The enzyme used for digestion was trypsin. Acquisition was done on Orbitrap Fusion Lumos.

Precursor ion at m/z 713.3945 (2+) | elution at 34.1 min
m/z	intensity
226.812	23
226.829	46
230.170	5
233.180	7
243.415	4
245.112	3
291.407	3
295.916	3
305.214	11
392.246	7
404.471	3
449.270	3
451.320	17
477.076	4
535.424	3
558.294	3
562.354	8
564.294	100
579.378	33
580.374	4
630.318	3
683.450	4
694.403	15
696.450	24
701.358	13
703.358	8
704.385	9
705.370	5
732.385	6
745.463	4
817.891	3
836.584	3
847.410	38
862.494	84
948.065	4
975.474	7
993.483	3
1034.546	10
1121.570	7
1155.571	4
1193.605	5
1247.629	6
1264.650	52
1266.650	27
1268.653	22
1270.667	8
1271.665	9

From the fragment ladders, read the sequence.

From precursor m/z 713.3945 and charge 2+, the neutral mass comes to 1424.774 Da.

Beginning at water plus a proton (19.018), read the y ions from the C-terminus:
y1 451.320: +432.302 = K(+304.21)
y2 579.378: +128.058 = Q
y3 694.403: +115.025 = D
y5 862.494: +168.091 = a mass that would fit A + P
y7 1034.546: +172.052 = a mass that would fit D + G
Final y -> MH+: 391.24 = S with the terminal +304.21

b series (read from the N-terminus; start 1.007, a proton):
b1 392.246: +391.239 = S with the terminal +304.21
b2 449.270: +57.024 = G
b3 564.294: +115.024 = D
b5 732.385: +168.091 = a mass that would fit A + P
b6 847.410: +115.025 = D
b7 975.474: +128.064 = Q
Gap between the last b ion and the whole peptide (MH+, less water): 432.30 = K(+304.21)

Together the steps give [TMTpro]-SGD[gap 168.091]DQK[TMTpro], with each open stretch written as its mass.

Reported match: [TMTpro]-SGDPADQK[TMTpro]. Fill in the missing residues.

168.091: PA, 168.090 by calculation
Peptide mass: 1424.776 Da (calculated).

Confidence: very strong
Ion assignments:
mz,ion
305.214,tag ion
392.246,b1
449.270,b2
451.320,y1
562.354,y2-17
564.294,b3
579.378,y2
694.403,y3
704.385,p-18^2
732.385,b5
847.410,b6
862.494,y5
975.474,b7
1034.546,y7